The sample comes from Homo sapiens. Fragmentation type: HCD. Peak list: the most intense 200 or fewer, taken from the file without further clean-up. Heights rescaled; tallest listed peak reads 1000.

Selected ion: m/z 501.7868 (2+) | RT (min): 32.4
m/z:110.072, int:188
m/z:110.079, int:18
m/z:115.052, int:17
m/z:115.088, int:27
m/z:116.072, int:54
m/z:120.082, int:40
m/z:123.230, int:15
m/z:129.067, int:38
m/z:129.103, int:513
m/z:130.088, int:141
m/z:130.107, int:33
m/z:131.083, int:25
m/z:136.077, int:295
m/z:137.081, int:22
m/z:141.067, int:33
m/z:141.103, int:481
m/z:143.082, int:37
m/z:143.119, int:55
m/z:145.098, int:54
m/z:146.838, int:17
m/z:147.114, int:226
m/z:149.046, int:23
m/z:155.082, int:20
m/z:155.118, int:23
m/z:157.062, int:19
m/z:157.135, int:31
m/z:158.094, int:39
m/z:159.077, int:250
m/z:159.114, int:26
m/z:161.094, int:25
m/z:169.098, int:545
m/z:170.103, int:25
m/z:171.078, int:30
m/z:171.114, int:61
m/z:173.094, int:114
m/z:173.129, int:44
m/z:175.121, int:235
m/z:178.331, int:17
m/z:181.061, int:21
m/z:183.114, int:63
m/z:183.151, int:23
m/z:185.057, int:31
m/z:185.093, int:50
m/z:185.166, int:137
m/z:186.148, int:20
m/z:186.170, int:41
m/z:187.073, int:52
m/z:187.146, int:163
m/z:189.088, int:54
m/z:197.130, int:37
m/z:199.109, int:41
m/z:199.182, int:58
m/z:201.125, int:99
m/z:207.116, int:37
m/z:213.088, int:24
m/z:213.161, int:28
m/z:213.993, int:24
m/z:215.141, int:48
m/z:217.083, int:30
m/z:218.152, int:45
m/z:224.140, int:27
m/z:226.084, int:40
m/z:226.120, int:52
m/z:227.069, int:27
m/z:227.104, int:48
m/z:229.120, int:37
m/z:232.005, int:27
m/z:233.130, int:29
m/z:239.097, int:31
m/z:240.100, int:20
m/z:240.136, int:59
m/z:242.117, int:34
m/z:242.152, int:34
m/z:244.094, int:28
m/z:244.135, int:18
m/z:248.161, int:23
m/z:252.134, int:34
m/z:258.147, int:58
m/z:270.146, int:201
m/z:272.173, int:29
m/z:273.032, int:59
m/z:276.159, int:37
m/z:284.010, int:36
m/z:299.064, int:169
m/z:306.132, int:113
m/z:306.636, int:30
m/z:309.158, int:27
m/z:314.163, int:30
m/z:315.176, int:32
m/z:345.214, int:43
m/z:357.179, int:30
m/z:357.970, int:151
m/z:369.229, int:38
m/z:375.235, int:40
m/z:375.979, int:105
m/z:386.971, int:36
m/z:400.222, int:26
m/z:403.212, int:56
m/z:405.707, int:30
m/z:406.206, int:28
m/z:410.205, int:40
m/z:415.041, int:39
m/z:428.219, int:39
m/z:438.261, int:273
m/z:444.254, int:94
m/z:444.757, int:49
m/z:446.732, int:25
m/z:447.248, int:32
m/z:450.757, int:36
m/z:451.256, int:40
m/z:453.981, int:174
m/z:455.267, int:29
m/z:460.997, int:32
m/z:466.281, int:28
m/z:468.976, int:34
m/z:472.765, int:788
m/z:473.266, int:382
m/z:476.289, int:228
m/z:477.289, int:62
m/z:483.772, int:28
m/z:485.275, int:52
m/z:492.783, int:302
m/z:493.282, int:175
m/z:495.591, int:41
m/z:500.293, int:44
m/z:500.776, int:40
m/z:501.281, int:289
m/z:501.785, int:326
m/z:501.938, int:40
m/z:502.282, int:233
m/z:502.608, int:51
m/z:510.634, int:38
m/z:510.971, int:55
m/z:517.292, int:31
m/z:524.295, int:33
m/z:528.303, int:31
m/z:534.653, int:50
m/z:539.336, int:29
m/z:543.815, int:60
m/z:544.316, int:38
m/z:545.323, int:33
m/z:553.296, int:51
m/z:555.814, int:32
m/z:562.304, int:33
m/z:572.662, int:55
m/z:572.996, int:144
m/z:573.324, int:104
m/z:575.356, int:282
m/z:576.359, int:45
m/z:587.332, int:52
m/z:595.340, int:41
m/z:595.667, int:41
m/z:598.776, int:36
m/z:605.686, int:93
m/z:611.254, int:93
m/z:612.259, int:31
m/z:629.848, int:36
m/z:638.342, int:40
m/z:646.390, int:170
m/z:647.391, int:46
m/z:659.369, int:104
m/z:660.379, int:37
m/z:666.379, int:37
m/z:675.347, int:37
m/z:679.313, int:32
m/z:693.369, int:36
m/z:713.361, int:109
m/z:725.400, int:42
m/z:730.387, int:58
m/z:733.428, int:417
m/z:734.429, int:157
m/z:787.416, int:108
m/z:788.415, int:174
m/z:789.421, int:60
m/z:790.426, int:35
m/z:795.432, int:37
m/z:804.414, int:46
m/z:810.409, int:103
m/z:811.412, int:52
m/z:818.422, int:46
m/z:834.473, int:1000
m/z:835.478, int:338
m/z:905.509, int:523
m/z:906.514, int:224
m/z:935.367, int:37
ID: PATSAVTVTR
Assignment confidence: almost certain
Chemical formula: C42H75N13O15 | Theoretical neutral mass: 1001.5506 Da | Intensity explained: 39% | Bond coverage: 8 of 9 | Protein match: Kelch repeat and BTB domain-containing protein 4 (KBTBD4, Q9NVX7) | Observed mass: 1001.559 Da | Order not shown by the fragments: V8-T9
Peak identities:
a2 141.103
y1-NH3 158.094
b2 169.098
b2 isotope 170.103
y1 175.121
SAV-H2O internal 240.136
a3 242.152
b3-H2O 252.134
SAV internal 258.147
b3 270.146
b4 357.179
y3 375.235
a5 400.222
b5-H2O 410.205
b5 428.219
y9-H2O 2+ 444.254
y9-H2O 2+ isotope 444.757
y4 476.289
y4 isotope 477.289
prec-H2O 2+ 492.783
prec-H2O 2+ isotope 493.282
prec 2+ 501.785
prec 2+ isotope 502.282
y5 575.356
y5 isotope 576.359
y6 646.390
y6 isotope 647.391
y7 733.428
y7 isotope 734.429
y8 834.473
y8 isotope 835.478
y9 905.509
y9 isotope 906.514